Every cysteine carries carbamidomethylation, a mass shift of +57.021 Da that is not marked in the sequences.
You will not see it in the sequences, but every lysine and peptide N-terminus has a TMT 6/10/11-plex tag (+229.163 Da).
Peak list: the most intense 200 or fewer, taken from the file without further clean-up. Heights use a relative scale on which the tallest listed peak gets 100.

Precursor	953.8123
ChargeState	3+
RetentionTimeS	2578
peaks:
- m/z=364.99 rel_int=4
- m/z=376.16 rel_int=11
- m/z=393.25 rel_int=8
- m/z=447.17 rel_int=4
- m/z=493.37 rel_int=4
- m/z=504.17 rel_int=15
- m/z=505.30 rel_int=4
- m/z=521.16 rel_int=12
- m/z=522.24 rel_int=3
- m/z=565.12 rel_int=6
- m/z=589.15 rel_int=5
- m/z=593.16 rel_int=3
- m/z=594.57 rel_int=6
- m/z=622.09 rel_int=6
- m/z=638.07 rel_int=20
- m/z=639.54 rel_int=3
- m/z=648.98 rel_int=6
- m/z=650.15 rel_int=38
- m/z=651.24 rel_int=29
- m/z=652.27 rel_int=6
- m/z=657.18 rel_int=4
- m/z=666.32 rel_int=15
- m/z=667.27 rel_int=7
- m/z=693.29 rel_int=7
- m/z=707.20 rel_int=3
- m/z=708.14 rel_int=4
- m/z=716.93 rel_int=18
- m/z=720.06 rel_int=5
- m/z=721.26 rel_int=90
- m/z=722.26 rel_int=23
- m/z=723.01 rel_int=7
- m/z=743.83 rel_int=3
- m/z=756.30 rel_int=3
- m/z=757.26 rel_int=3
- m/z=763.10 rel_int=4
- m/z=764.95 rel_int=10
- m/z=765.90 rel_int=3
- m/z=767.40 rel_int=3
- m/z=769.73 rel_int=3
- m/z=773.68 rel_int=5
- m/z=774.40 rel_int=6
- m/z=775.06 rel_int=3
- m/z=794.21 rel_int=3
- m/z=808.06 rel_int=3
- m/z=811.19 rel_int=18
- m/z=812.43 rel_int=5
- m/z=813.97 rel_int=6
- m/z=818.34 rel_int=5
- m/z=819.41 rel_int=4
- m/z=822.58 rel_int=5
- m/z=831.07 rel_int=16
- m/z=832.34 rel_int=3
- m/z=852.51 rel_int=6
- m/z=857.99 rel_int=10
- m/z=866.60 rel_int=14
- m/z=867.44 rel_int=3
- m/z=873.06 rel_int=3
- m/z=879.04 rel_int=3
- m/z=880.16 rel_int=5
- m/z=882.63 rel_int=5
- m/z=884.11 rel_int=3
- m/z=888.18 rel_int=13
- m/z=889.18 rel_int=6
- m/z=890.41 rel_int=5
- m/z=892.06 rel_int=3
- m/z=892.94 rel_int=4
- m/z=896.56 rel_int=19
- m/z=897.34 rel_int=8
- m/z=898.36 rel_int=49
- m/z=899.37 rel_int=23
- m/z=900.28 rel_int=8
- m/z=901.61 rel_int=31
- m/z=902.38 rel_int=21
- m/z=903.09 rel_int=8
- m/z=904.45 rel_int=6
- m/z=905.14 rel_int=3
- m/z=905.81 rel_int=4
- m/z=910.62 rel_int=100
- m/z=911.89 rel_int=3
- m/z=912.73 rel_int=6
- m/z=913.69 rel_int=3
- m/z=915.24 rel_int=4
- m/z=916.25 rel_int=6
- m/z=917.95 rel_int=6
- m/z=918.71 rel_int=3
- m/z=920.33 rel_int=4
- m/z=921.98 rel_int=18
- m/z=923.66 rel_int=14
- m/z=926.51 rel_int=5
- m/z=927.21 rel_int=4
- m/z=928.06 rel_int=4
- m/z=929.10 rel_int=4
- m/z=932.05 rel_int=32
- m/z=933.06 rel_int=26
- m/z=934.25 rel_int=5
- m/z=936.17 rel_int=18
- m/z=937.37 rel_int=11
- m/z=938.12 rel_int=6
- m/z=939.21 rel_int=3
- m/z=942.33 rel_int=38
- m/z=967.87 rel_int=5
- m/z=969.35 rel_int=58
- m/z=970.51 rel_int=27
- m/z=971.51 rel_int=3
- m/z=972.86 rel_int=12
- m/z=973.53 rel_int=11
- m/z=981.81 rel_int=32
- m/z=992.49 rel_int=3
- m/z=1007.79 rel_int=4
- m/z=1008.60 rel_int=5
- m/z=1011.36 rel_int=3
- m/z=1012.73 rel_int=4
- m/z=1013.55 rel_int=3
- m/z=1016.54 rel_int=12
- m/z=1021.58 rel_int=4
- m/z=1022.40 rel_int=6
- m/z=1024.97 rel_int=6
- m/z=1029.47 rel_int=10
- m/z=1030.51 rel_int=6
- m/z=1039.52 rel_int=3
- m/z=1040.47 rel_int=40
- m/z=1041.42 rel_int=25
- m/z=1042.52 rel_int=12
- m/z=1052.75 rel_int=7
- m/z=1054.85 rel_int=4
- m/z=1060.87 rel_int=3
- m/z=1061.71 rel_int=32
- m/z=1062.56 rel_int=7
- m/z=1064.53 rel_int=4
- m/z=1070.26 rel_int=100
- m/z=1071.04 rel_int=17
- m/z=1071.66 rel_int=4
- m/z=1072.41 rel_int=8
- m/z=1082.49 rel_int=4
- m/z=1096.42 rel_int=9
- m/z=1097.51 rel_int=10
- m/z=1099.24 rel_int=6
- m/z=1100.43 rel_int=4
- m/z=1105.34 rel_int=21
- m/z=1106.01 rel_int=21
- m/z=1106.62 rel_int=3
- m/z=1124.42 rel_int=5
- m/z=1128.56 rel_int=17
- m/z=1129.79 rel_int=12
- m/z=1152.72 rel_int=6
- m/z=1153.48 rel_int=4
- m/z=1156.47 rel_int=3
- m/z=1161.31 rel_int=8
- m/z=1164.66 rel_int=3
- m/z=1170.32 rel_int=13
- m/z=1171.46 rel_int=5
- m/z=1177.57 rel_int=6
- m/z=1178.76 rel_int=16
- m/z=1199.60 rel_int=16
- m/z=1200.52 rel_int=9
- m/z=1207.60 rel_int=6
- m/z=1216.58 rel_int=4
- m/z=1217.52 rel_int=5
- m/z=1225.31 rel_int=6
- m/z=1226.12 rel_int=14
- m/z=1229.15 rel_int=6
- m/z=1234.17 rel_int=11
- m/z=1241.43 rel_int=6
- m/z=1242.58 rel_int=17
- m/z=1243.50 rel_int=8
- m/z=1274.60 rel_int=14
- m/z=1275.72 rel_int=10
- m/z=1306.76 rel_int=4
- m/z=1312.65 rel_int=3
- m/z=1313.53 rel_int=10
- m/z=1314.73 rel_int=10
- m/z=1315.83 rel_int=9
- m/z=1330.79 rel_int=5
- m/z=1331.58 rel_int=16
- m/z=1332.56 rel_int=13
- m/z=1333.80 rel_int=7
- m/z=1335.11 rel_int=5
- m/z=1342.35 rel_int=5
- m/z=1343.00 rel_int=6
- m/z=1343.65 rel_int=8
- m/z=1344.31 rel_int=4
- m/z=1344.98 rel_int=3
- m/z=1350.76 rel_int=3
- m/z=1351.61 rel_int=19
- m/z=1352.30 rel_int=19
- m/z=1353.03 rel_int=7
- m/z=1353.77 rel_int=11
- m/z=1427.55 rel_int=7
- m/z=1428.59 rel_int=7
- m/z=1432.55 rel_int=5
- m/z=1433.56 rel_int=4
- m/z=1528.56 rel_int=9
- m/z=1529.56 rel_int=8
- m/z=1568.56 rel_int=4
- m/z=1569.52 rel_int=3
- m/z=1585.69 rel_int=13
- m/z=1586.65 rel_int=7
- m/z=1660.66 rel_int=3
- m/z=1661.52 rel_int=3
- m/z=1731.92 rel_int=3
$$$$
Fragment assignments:
376.16: y1 +K
447.17: y2 +A
651.24: y4 +FG
811.19: y5 +C
898.36: y6 +S
969.35: y7 +A
1040.47: y8 +A
1177.57: y9 +H
1274.60: y10 +P
1331.58: y11 +G
666.32: y11++
1432.55: y12 +T
716.93: y12++
1660.66: y14 +NN
831.07: y14++
866.60: y15++ +A
1070.26: y19++
1106.01: y20++ +A
1234.17: y22++ +QE
393.25: b1 +Y
521.16: b2 +Q
650.15: b3 +E
721.26: b4 +A
818.34: b5 +P
1029.47: b7 +PN
1128.56: b8 +V
1199.60: b9 +A
1313.53: b10 +N
1427.55: b11 +N
1528.56: b12 +T
1585.69: b13 +G
910.62: b15++ +PH
981.81: b17++ +AA
1178.76: b20++ +SCF
1242.58: b22++ +GA
1022.40: y8-H2O
1011.36: b7-H2O
901.61: b15-H2O++
504.17: y3 or b2-NH3
764.95: b12++ or y13-H2O++
522.24: b2 iso1
652.27: y4 iso1
722.26: b4 iso1
899.37: y6 iso1
970.51: y7 iso1
1030.51: b7 iso1
1041.42: y8 iso1
1200.52: b9 iso1
1275.72: y10 iso1
1332.56: y11 iso1
1428.59: b11 iso1
1433.56: y12 iso1
1529.56: b12 iso1
1586.65: b13 iso1
1661.52: y14 iso1
Peptide call: YQEAPPNVANNTGPHAASCFGAK [secure]
Mods: only the fixed ones; Chemical formula: C119[13C]8H193N33[15N]2O38S; Share of listed intensity explained: 52%; Bonds covered: 21 of 22; Order not shown by the fragments: P6-N7

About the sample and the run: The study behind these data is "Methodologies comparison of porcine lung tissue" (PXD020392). The specimen is from Sus scrofa domesticus. Sample details: material: lung tissue; tmt mix: control and hydrogen sulfide inhalation lung samples; fraction: fraction 4. Proteolysis was carried out with trypsin. The fragmentation method was CID, and the measurements were made on Orbitrap Fusion Lumos. Low-resolution MS/MS; allow 0.5 m/z on fragment masses.